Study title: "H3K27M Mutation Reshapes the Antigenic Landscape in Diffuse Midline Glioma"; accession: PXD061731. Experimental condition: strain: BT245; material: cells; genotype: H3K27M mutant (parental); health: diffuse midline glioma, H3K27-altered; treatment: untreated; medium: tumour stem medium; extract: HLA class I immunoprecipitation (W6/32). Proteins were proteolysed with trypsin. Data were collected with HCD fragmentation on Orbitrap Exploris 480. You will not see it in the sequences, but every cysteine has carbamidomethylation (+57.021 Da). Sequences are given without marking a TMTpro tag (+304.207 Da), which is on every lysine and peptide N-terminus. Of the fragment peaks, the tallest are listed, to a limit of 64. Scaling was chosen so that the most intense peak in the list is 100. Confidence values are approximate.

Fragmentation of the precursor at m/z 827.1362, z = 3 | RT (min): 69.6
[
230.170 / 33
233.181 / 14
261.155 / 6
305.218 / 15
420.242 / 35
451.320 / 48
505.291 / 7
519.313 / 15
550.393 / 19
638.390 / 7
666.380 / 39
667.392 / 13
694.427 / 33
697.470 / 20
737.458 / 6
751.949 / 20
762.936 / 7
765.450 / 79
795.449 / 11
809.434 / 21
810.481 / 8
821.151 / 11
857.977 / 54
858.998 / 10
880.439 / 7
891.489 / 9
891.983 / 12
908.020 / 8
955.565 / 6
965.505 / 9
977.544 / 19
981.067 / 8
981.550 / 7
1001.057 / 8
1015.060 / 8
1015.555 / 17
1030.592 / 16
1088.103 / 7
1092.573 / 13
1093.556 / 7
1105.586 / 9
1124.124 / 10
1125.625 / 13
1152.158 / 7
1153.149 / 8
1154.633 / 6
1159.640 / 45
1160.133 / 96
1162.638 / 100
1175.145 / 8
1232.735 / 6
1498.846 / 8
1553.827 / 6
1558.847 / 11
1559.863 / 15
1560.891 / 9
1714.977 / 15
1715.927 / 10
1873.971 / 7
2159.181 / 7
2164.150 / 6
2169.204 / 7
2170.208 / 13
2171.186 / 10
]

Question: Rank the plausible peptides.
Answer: DVFVPDDKQ(deam)EFVK 95%

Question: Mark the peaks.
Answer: tag ion 305.218, b1 420.242, y1 451.320, b2 519.313, y2 550.393, a3 638.390, b3 666.380, b3 13C 667.392, y6²⁺ 694.427, y3 697.470, a4 737.458, y7²⁺ 751.949, b8²⁺ 762.936, b4 765.450, y8²⁺ 809.434, parent-H2O³⁺ 821.151, y9²⁺ 857.977, b10²⁺ 891.983, y5 955.565, b11²⁺ 965.505, b6 977.544, y11²⁺ 981.067, b12²⁺ 1015.060, b12²⁺ 13C 1015.555, y12²⁺ 1030.592, b7 1092.573, y9 1714.977

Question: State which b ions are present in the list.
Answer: b1, b2, b3, b4, b6, b7, b8, b10, b11 and b12.

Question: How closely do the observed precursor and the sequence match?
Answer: With a calculated m/z of 827.1349, the error comes to +1.6 ppm.

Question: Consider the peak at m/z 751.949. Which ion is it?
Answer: The peak at m/z 751.949 comes from y7²⁺, that is, the last 7 residues (DKQEFVK), charge 2+.